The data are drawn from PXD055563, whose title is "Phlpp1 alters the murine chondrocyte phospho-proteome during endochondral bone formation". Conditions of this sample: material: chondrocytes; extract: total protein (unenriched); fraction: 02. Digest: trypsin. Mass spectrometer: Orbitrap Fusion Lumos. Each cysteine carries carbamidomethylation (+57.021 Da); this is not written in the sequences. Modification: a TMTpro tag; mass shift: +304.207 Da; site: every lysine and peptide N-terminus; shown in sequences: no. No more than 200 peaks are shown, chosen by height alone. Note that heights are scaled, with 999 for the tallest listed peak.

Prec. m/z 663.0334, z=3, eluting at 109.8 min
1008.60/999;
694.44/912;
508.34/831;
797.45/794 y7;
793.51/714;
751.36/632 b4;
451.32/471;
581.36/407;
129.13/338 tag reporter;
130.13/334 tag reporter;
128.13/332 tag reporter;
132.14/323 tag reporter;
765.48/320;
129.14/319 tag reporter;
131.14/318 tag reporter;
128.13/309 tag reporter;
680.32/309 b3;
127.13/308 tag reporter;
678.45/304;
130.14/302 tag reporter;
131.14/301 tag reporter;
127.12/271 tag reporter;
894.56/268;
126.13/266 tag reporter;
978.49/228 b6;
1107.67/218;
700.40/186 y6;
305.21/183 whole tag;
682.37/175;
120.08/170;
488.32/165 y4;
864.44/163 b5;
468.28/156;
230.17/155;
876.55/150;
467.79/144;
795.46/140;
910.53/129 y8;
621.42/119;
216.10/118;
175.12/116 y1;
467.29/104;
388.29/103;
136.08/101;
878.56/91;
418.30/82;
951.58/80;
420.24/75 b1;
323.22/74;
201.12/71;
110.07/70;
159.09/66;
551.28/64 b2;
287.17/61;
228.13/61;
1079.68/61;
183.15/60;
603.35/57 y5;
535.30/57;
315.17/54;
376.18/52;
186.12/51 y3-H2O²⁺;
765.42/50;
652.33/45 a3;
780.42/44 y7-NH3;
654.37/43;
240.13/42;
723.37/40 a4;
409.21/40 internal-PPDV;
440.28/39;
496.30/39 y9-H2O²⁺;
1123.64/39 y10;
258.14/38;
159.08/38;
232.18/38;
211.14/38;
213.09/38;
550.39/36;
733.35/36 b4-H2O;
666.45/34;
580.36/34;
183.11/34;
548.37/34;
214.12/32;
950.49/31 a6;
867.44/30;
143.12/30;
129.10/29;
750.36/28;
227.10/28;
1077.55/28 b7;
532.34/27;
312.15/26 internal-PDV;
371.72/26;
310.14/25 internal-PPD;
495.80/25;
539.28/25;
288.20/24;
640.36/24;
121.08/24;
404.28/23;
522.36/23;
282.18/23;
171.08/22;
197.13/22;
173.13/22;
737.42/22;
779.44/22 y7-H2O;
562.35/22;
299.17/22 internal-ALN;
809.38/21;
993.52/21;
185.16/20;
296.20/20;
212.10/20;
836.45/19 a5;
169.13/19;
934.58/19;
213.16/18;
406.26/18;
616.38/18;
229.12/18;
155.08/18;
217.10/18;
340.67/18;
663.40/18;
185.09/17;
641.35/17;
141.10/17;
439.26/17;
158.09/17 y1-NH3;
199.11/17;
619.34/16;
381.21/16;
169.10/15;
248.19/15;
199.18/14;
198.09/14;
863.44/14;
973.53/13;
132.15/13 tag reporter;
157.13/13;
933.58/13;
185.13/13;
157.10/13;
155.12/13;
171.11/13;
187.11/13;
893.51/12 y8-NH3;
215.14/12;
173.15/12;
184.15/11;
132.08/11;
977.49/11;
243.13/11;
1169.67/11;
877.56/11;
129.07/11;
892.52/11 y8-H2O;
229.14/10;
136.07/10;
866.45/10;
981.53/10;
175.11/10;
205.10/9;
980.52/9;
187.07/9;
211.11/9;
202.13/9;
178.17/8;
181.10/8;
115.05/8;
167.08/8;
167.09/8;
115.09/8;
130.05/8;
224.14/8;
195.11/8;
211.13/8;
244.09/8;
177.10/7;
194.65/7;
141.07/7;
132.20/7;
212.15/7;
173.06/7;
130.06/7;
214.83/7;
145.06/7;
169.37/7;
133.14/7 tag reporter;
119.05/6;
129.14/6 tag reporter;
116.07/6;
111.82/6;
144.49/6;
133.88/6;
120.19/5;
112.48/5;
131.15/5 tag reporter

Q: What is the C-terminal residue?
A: Arginine, i.e. R.

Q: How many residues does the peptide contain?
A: Number of residues: 15.

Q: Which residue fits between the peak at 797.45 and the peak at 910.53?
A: A gap of 113.08 fits leucine or isoleucine (L/I), residue mass 113.08.

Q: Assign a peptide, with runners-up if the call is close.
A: DMEALNVLPPDVLTR, probability 0.99